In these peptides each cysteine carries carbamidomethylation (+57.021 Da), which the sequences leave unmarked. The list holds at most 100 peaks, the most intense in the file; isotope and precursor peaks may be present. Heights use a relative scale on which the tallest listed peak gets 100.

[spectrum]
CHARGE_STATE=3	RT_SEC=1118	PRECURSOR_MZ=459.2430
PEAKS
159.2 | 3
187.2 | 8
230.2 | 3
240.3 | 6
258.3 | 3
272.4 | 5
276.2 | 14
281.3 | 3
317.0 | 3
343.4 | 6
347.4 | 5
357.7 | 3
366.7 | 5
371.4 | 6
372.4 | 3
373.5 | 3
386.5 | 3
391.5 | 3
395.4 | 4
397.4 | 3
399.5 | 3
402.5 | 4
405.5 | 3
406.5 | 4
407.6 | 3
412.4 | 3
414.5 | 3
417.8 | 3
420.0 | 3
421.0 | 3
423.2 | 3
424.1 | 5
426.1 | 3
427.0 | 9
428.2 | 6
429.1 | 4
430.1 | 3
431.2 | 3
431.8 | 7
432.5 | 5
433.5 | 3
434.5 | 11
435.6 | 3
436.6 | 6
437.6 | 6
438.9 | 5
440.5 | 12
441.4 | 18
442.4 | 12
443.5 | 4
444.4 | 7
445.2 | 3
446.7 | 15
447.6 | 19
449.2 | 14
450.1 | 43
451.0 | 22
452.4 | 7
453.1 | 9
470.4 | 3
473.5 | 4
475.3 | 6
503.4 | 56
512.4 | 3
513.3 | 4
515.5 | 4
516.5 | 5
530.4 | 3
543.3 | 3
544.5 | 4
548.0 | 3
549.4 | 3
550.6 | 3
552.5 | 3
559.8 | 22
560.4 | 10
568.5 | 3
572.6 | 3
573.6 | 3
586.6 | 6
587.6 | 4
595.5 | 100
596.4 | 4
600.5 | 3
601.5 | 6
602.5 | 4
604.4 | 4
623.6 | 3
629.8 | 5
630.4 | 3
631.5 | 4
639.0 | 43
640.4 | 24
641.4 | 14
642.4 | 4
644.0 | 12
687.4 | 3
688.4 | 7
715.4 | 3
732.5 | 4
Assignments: 187.2 -> b2, 276.2 -> y2, 475.3 -> y5, 503.4 -> y10^2+, 559.8 -> y11^2+, 595.5 -> y12^2+, 604.4 -> y6, 639.0 -> y13^2+, 715.4 -> b7
Best hit: VSALSEKGEGAATR [0.99]
Elemental formula: C56H98N18O22; Intensity explained: 32%; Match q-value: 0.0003; Observed mass: 1374.707 Da

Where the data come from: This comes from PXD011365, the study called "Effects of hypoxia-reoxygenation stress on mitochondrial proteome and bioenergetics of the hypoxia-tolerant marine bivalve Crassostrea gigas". Origin (species): Magallana gigas. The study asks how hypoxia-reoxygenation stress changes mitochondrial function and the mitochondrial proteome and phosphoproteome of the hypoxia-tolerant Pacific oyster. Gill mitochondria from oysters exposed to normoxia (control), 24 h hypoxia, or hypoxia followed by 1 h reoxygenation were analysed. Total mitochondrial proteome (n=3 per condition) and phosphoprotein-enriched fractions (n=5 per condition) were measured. Experimental condition: material: gill mitochondria; extract: phosphoprotein-enriched mitochondrial proteins. The digesting enzyme was trypsin. Dissociation method: CID. Fragment m/z values are accurate only to about 0.5.